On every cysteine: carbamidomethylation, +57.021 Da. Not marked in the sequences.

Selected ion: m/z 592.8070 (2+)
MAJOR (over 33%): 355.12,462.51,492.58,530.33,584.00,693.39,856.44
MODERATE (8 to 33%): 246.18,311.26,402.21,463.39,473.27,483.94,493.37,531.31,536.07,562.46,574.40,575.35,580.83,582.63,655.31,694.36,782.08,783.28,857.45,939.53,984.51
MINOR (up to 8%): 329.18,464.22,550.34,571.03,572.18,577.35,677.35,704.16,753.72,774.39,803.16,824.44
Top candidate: LSQYYGAGVAR (prob. 0.99)
Chemical formula: C53H81N15O16; Error: +0.7 ppm; Cleavages seen: 7 of 10; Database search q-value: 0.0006; From protein: N-acetylmuramoyl-L-alanine amidase (PGLYRP2, Q96PD5); Protein positions: 300-310; Neutral mass: 1183.599 Da; Specificity: one end was not made by the enzyme
Fragment matches: 246.18 is y2; 311.26 is b3-H2O; 329.18 is b3; 402.21 is y4; 473.27 is y5; 492.58 is y9^2; 530.33 is y6; 531.31 is y6 M+1; 584.00 is precursor-H2O^2; 655.31 is b5; 693.39 is y7; 783.28 is b7; 856.44 is y8; 857.45 is y8 M+1; 939.53 is b9; 984.51 is y9

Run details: The sample under study is from Homo sapiens. Experimental condition: method: Orbitrap Fusion Lumos, trypsin digest, CID. For digestion, trypsin was used. Which fragmentation method? CID. Fragment m/z values are accurate only to about 0.5.